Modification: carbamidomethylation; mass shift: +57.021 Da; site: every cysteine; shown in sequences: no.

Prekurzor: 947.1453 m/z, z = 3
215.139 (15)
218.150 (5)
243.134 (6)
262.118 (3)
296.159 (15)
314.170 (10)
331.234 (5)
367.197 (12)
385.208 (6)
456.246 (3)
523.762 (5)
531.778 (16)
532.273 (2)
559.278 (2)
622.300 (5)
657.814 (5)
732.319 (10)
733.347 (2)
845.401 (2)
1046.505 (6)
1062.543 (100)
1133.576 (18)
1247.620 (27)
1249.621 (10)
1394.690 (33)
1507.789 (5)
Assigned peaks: 218.150 = y2, 331.234 = y3, 1062.543 = y9, 531.778 = y9^2, 1133.576 = y10, 1247.620 = y11, 1394.690 = y12, 1507.789 = y13, 243.134 = b2, 314.170 = b3, 385.208 = b4, 456.246 = b5, 1046.505 = b11, 296.159 = b3-H2O, 367.197 = b4-H2O, 215.139 = a2, 262.118 = int. FN, 732.319 = int. PDYQEV
Putative peptide: EIAAAGADTFVAGSAIFNAPDYQEVIAK
Conf.: high
Modifications: none
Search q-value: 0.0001
Protein's organism: Pseudomonas putida
Measured neutral mass: 2838.414 Da
Order not shown by the fragments: E1-I2, G6-V11, A12-A15, P20-V25, A27-K28

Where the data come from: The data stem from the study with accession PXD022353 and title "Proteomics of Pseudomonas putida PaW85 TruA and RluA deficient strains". Sampled organism(s): Pseudomonas putida KT2440. Conditions of this sample: strain: PaW85 (KT2440 isogenic); material: whole cells; genotype: truA deletion; medium: M9 glucose + casamino acids; time: mid-log phase. Digest: trypsin. Measured on LTQ Orbitrap XL.